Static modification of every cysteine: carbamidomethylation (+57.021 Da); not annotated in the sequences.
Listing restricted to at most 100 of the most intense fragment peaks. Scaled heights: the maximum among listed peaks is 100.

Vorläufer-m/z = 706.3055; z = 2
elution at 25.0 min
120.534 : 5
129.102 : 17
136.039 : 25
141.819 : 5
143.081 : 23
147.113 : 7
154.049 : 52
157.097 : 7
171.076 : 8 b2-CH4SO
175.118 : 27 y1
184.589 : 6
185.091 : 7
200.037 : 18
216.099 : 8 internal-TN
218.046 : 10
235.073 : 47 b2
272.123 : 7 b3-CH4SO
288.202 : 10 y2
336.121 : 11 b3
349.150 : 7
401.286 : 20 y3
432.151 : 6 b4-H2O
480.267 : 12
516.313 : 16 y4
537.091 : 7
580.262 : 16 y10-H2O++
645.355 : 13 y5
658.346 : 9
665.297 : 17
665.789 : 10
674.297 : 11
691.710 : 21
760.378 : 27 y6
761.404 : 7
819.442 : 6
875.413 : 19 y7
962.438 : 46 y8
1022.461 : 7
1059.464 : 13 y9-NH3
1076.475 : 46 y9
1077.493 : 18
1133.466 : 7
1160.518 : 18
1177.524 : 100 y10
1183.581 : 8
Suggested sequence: SM[Oxidation]TNSDDEDLLR (99%)
Mods: oxidation on M2 | Molecular formula: C54H90N16O26S | Precursor mass error: +2.2 ppm | Matched intensity: 56% | Cleavages seen: 10 of 11 | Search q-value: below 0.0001 | Taxon: Caenorhabditis elegans | Observed mass: 1410.596 Da | Order not fixed by the main ion series: S1-M2

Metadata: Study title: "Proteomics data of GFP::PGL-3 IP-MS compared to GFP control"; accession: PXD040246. The origin of the sample is Caenorhabditis elegans. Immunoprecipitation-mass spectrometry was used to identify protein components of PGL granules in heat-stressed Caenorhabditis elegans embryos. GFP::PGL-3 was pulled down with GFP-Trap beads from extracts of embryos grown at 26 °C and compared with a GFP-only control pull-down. Sample details: material: embryos; treatment: heat stress (26 °C); extract: GFP-Trap immunoprecipitation. The sample was digested using trypsin. Tandem mass spectra were obtained on Orbitrap Exploris 480 by means of HCD fragmentation.